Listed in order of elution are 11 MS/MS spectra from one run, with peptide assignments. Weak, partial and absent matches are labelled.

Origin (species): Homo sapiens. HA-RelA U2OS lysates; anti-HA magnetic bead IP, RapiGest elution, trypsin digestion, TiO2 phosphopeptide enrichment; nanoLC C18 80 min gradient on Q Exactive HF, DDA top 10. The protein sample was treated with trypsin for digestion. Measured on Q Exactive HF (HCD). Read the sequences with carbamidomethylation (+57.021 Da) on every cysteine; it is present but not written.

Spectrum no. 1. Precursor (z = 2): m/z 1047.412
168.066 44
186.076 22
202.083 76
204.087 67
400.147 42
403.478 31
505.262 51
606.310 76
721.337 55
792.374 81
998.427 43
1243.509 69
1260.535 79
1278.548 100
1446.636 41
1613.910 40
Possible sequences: {"NSDSQSVSS[+79.9663]NTDADTTQEK": "40%", "NSDSQSVS[+79.9663]SNTDADTTQEK": "40%", "NSDSQSVSSNT[+79.9663]DADTTQEK": "5%"}
Assignments (top candidate):
202.083 → b2
505.262 → y4
606.310 → y5
721.337 → y6
792.374 → y7
998.427 → parent-H3PO4++
1278.548 → y12-H3PO4

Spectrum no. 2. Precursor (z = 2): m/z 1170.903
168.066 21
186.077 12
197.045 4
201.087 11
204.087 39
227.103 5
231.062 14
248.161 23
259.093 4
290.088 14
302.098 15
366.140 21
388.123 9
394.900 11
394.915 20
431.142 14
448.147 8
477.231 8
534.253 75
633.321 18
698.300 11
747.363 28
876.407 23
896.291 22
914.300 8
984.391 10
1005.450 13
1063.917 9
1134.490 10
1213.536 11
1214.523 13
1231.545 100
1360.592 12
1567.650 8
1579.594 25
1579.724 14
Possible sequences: {"DDAEES[+79.9663]S[+79.9663]SEPEEENVGNDTK": "45%", "DDAEES[+79.9663]SS[+79.9663]EPEEENVGNDTK": "30%", "DDAEESS[+79.9663]S[+79.9663]EPEEENVGNDTK": "20%"}
Assignments (top candidate):
201.087 → AE internal
227.103 → EP internal
231.062 → b2
248.161 → y2
259.093 → EE internal
302.098 → b3
431.142 → b4
477.231 → y4
534.253 → y5
633.321 → y6
698.300 → PEEENV internal
747.363 → y7
876.407 → y8
1005.450 → y9
1134.490 → y10
1213.536 → y11-H2O
1214.523 → y11-NH3
1231.545 → y11
1360.592 → y12

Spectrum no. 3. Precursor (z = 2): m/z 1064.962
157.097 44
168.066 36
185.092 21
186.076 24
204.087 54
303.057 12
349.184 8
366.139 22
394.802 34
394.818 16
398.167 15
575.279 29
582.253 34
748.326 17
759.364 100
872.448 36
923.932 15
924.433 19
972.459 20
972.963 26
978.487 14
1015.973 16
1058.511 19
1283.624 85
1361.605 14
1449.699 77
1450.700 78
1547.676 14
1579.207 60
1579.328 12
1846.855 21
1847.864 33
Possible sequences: {"SPPGENPS[+79.9663]PQGELPSPESSR": "90%"}
Assignments:
157.097 → a2
185.092 → b2
349.184 → y3
398.167 → PGEN internal
575.279 → y5
582.253 → b6
748.326 → b8-H3PO4
759.364 → y7
872.448 → y8
923.932 → y18-H3PO4++
924.433 → y18-H3PO4++ isotope
972.459 → y19-H3PO4++
972.963 → y19-H3PO4++ isotope
1015.973 → parent-H3PO4++
1058.511 → y10
1283.624 → y12
1449.699 → y14-H3PO4
1450.700 → y14-H3PO4 isotope
1547.676 → y14
1846.855 → y18-H3PO4
1847.864 → y18-H3PO4 isotope

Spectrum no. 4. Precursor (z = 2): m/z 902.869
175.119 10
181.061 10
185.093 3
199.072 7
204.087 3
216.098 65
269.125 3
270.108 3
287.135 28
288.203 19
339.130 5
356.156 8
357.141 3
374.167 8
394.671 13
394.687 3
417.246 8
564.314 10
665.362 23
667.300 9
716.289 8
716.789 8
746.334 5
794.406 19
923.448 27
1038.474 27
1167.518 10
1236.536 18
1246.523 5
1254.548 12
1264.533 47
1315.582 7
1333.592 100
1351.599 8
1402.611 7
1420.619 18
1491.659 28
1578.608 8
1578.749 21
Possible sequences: {"SQASPS[+79.9663]EDEETFELR": "99%"}
Assignments:
175.119 → y1
185.093 → SP internal
199.072 → b2-NH3
216.098 → b2
269.125 → b3-H2O
270.108 → b3-NH3
287.135 → b3
288.203 → y2
356.156 → b4-H2O
357.141 → b4-NH3
374.167 → b4
417.246 → y3
564.314 → y4
665.362 → y5
667.300 → y11-H3PO4++
716.289 → y11++
716.789 → y11++ isotope
746.334 → y13-H3PO4++
794.406 → y6
923.448 → y7
1038.474 → y8
1167.518 → y9
1236.536 → y10-H3PO4
1333.592 → y11-H3PO4
1420.619 → y12-H3PO4
1491.659 → y13-H3PO4

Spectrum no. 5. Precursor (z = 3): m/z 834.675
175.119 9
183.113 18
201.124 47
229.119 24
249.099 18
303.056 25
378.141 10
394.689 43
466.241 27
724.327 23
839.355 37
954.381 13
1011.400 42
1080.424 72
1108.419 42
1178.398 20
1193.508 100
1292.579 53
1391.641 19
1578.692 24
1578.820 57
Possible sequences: {"EVFSSCSSEVVLS[+79.9663]GDDEEYQR": "99%"}
Assignments:
175.119 → y1
201.124 → a2
229.119 → b2
466.241 → y3
724.327 → y5
839.355 → y6
954.381 → y7
1011.400 → y8
1080.424 → y9-H3PO4
1178.398 → y9
1193.508 → b11-H2O
1292.579 → y11-H3PO4
1391.641 → y12-H3PO4

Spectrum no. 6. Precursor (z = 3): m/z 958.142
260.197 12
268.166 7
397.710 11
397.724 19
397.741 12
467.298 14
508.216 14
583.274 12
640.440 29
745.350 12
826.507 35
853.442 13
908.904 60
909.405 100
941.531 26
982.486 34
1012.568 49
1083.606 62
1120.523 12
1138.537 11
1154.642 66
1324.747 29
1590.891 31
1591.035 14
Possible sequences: {"KAPAVEADAESS[+79.9663]PSQGLAAADGEGPLLLK": "60%", "KAPAVEADAES[+79.9663]SPSQGLAAADGEGPLLLK": "20%", "KAPAVEADAESSPS[+79.9663]QGLAAADGEGPLLLK": "5%"}
Assignments (top candidate):
260.197 → y2
268.166 → PAV internal
467.298 → b5
583.274 → PAVEAD internal
640.440 → y6
826.507 → y8
853.442 → b9
941.531 → y9
982.486 → b10
1012.568 → y10
1083.606 → y11
1138.537 → b12-H3PO4
1154.642 → y12
1324.747 → y14

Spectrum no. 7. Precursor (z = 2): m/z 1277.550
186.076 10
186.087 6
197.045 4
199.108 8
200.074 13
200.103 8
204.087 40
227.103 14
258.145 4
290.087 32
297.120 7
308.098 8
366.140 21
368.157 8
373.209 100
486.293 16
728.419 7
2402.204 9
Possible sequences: {"AQGQADESS[+79.9663]ENEEEEIELIPEK": "30%", "AQGQADES[+79.9663]SENEEEEIELIPEK": "30%"}
Assignments (top candidate):
186.087 → QG internal
199.108 → PE-CO internal
200.103 → b2
227.103 → PE internal
258.145 → y2-H2O
368.157 → b4-NH3
373.209 → y3
486.293 → y4
728.419 → y6

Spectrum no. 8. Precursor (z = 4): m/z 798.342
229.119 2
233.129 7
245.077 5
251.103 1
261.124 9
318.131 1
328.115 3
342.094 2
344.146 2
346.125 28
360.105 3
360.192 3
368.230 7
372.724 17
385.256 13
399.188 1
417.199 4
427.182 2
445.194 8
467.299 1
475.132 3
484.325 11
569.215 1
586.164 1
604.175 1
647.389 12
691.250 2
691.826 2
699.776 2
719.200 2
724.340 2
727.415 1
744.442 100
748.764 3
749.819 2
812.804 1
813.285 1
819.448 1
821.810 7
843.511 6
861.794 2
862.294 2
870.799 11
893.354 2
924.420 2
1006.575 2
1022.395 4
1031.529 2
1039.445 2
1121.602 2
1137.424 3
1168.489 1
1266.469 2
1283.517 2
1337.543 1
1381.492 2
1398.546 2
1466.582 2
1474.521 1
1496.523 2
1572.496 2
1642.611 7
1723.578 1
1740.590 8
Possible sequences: {"TDEVPAGGSRS[+79.9663]EAEDEDDEDYVPYVPLR": "50%", "TDEVPAGGS[+79.9663]RSEAEDEDDEDYVPYVPLR": "40%"}
Assignments (top candidate):
229.119 → EV internal
233.129 → PY-CO internal
245.077 → DE internal
261.124 → PY internal
318.131 → a3
328.115 → b3-H2O
342.094 → DED-H2O internal
344.146 → DEV internal
346.125 → b3
360.105 → DED internal
360.192 → YVP internal
368.230 → y3-NH3
372.724 → y6++
385.256 → y3
417.199 → a4
427.182 → b4-H2O
445.194 → b4
467.299 → y4-NH3
475.132 → DEDD internal
484.325 → y4
647.389 → y5
727.415 → y6-NH3
744.442 → y6
843.511 → y7
1006.575 → y8
1121.602 → y9
1337.543 → b13
1466.582 → b14

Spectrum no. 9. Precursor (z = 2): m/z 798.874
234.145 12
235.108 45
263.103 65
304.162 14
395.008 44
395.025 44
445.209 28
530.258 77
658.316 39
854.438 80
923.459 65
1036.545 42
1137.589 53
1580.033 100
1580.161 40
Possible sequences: {"DFVTIS[+79.9663]PVQPEER": "99%"}
Assignments:
235.108 → a2
263.103 → b2
304.162 → y2
445.209 → b4-H2O
530.258 → y4
658.316 → y5
854.438 → y7
923.459 → y8-H3PO4
1036.545 → y9-H3PO4
1137.589 → y10-H3PO4

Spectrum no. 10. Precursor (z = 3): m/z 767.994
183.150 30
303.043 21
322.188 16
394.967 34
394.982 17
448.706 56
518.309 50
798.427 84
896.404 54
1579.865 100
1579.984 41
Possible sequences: {"LPPQSSGVDTS[+79.9663]PCPNS[+79.9663]PVFR": "35%", "LPPQSSGVDT[+79.9663]SPCPNS[+79.9663]PVFR": "10%", "LPPQS[+79.9663]SGVDTSPCPNS[+79.9663]PVFR": "5%", "LPPQSS[+79.9663]GVDTSPCPNS[+79.9663]PVFR": "5%"}
Assignments (top candidate):
183.150 → a2
322.188 → y2
448.706 → y7++
518.309 → y4
798.427 → y7-H3PO4
896.404 → y7

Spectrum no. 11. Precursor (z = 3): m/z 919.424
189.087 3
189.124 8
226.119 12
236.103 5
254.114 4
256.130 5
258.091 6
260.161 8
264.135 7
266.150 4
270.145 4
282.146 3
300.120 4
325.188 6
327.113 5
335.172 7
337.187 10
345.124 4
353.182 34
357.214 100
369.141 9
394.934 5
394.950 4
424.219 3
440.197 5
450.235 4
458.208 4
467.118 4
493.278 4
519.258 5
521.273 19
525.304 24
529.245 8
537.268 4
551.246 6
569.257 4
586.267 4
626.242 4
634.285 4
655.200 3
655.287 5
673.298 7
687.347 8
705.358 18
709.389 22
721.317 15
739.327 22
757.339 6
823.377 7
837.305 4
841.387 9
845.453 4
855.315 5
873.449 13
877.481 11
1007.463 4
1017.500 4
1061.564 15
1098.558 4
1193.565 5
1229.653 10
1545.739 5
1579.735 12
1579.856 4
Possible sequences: {"STS[+79.9663]PSDSLPCSLAGSPAPSPAPSPAPAGL": "60%", "STSPS[+79.9663]DSLPCSLAGSPAPSPAPSPAPAGL": "20%"}
Assignments (top candidate):
189.087 → b2
189.124 → y2
226.119 → PAG internal
256.130 → SPA internal
260.161 → y3
264.135 → PSP-H2O internal
266.150 → PAP internal
282.146 → PSP internal
300.120 → PSD internal
327.113 → PCS-H2O internal
337.187 → PAPA internal
345.124 → PCS internal
353.182 → SPAP internal
357.214 → y4
450.235 → PAPSP internal
458.208 → SLPC internal
467.118 → S[+79.9663]PSD internal
521.273 → PAPSPA internal
525.304 → y6
529.245 → PCSLA internal
537.268 → PSPAPS internal
586.267 → PCSLAG internal
655.200 → b6
709.389 → y8
757.339 → b8-H3PO4
837.305 → b8-H2O
855.315 → b8
877.481 → y10
1061.564 → y12
1229.653 → y14